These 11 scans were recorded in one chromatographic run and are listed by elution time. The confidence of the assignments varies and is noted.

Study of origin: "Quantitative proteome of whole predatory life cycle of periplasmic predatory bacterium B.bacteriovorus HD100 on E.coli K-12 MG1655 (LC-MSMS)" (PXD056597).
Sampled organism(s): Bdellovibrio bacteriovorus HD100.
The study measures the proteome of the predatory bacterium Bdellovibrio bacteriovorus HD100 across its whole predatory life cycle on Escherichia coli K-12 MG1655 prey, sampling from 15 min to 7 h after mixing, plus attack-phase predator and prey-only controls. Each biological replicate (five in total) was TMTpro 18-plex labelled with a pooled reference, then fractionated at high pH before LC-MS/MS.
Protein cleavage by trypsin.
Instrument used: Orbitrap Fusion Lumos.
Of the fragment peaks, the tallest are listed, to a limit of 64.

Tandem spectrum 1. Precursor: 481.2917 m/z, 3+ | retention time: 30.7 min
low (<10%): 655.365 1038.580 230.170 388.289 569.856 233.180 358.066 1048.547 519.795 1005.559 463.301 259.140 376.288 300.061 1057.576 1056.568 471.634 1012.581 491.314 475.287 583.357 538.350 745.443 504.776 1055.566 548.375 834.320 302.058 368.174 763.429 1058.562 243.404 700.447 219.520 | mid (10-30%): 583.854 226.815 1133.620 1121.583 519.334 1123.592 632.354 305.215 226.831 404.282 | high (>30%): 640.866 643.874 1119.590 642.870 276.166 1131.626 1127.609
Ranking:
  (+304.21)-VSNK(+304.21)ETR: 0.35
  none of these: 0.65
Fragment annotation:
259.140 y2-NH3
276.166 y2
305.215 tag ion
376.288 a1
404.282 b1
475.287 precursor-H2O 3+
491.314 b2
519.334 b4 2+
519.795 y6 2+
583.854 b5 2+
1038.580 y6

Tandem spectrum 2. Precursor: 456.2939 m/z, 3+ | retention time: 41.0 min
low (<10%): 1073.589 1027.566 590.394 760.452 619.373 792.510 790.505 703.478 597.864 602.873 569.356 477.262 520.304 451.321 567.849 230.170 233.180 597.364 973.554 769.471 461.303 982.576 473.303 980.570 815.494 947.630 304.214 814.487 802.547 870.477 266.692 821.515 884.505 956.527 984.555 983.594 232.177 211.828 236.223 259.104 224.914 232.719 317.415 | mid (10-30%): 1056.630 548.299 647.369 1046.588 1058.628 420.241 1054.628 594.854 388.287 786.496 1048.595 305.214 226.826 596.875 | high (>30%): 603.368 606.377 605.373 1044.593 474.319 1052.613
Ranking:
  (+304.21)-DGAVLK(+304.21)R: 0.85
  none of these: 0.15
Mass error: +0.7 ppm; Bond coverage: 6 of 6
Fragment annotation:
304.214 y2 2+
305.214 tag ion
420.241 b1
474.319 y6 2+
477.262 b2
520.304 a3
548.299 b3
590.394 y2-NH3
596.875 b6 2+
619.373 a4
647.369 b4
703.478 y3-NH3
760.452 b5
802.547 y4-NH3
947.630 y6

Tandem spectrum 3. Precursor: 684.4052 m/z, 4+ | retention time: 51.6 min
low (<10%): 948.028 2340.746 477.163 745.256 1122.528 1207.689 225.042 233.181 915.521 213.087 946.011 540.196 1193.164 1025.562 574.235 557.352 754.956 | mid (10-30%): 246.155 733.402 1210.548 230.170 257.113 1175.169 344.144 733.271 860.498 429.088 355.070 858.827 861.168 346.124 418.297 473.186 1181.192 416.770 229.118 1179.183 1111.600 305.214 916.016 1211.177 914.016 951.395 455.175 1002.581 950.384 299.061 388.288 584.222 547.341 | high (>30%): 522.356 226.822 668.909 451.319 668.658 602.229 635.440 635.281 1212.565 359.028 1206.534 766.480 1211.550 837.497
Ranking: no reliable match

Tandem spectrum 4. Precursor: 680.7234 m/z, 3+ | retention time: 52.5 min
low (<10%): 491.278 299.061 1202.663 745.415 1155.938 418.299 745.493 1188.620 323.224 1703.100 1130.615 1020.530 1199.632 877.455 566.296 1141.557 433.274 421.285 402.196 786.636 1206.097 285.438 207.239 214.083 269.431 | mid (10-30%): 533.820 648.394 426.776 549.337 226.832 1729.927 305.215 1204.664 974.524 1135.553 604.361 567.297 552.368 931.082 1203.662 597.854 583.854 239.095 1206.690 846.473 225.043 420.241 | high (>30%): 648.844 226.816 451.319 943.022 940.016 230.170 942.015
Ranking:
  (+304.21)-K(+304.21)DVDGAYMTK(+304.21): 0.65
  none of these: 0.35
Fragment annotation:
305.215 tag ion
426.776 b2 2+
451.319 y1
533.820 b4 2+
552.368 y2
597.854 b6 2+
846.473 y4
974.524 y6
1188.620 y8

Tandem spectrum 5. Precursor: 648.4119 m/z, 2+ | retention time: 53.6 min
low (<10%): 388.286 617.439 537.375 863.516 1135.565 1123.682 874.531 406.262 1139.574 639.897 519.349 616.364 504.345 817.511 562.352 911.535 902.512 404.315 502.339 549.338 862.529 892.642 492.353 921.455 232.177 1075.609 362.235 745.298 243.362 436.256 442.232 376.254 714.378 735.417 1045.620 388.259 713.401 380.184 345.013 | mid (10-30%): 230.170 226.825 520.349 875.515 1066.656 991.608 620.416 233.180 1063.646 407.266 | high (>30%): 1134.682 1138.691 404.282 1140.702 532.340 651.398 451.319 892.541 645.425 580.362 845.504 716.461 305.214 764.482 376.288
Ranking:
  (+304.21)-AGVIAEK(+304.21): 0.60
  none of these: 0.40
Fragment annotation:
305.214 tag ion
376.254 b1
451.319 y1
504.345 a3
532.340 b3
562.352 y2-H2O
580.362 y2
639.897 precursor-NH3 2+
645.425 b4
651.398 y3
716.461 b5
764.482 y4
817.511 a6
845.504 b6

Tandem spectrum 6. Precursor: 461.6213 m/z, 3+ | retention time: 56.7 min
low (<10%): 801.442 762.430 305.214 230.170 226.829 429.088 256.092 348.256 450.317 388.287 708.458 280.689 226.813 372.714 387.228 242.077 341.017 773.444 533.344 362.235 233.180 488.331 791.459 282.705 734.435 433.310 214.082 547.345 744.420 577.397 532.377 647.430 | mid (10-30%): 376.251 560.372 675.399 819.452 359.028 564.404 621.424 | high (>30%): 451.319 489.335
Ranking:
  (+304.21)-ALADSGLK(+304.21): 0.99
Mass error: -0.4 ppm; Bond coverage: 7 of 7
Fragment annotation:
282.705 y2 2+
305.214 tag ion
348.256 a1
376.251 b1
433.310 y1-H2O
451.319 y1
489.335 b2
532.377 a3
560.372 b3
564.404 y2
621.424 y3
675.399 b4
708.458 y4
734.435 a5
744.420 b5-H2O
762.430 b5
791.459 a6
801.442 b6-H2O
819.452 b6

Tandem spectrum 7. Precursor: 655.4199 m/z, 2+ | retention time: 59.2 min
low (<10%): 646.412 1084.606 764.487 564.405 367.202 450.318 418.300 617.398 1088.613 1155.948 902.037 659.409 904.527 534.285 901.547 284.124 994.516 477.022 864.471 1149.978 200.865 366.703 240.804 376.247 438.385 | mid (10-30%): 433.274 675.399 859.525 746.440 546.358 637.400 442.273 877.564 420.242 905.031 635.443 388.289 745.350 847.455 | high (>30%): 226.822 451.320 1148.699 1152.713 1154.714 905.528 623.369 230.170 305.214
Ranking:
  (+304.21)-AAVEALK(+304.21): 0.55
  none of these: 0.45
Fragment annotation:
305.214 tag ion
376.247 b1
451.320 y1
546.358 b3
564.405 y2
635.443 y3
646.412 precursor-H2O 2+
675.399 b4
746.440 b5
764.487 y4
859.525 b6

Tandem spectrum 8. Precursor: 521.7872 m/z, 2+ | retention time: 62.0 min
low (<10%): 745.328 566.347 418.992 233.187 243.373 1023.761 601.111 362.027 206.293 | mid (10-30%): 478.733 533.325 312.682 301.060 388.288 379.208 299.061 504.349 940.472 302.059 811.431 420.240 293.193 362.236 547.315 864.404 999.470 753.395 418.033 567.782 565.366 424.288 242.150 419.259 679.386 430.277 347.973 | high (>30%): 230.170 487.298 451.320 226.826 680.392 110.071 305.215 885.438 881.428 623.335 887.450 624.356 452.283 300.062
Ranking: no reliable match
Some peaks fit a peptide that may have been co-isolated: (+304.21)-FIDMEHGAIAR/3 at m/z 521.95, with y4 430.277, y5 487.298, b2 565.366, y6 624.356, b3 680.392, y7 753.395, b4 811.431, b5 940.472, y9 999.470

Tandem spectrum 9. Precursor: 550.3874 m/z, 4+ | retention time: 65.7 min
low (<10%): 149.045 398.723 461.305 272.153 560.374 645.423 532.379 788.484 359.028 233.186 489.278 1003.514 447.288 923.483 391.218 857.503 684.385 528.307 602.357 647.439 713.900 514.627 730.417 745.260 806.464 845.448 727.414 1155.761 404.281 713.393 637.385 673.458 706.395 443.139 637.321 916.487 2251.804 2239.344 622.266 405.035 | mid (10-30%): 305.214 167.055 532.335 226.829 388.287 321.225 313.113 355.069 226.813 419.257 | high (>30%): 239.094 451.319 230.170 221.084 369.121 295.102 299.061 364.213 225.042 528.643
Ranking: unidentified
Some peaks fit a peptide that may have been co-isolated: (+304.21)-NLLSADQLQSVR/3 at m/z 549.98, with y4 489.278, b3 645.423, y6 730.417, y7 845.448, y8 916.487, y9 1003.514

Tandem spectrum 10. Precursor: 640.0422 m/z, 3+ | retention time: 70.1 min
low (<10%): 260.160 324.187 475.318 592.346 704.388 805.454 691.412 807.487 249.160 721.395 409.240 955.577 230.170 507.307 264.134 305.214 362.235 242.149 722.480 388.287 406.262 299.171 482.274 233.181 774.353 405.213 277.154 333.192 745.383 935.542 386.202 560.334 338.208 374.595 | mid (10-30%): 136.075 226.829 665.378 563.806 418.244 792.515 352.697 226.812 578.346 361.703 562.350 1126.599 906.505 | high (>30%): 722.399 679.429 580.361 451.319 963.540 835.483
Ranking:
  (+304.21)-TTASGLQYIVEK(+304.21): 0.99
Mass error: -1.1 ppm; Bond coverage: 11 of 11
Fragment annotation:
136.075 Imm-Y
242.149 int(LQ)
249.160 int(YI-CO)
277.154 int(YI)
299.171 int(GLQ)
305.214 tag ion
386.202 int(SGLQ)
405.213 int(LQY)
406.262 b1
451.319 y1
507.307 b2
560.334 b3-H2O
562.350 y2-H2O
578.346 b3
580.361 y2
665.378 b4
679.429 y3
704.388 b5-H2O
722.399 b5
792.515 y4
807.487 a6
835.483 b6
935.542 a7
955.577 y5
963.540 b7
1126.599 b8

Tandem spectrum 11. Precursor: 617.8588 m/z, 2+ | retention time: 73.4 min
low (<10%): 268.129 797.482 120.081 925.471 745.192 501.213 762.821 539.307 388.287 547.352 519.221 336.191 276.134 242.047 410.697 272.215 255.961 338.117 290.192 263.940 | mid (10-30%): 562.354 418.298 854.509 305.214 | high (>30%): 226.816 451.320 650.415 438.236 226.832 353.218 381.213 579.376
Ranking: no confident match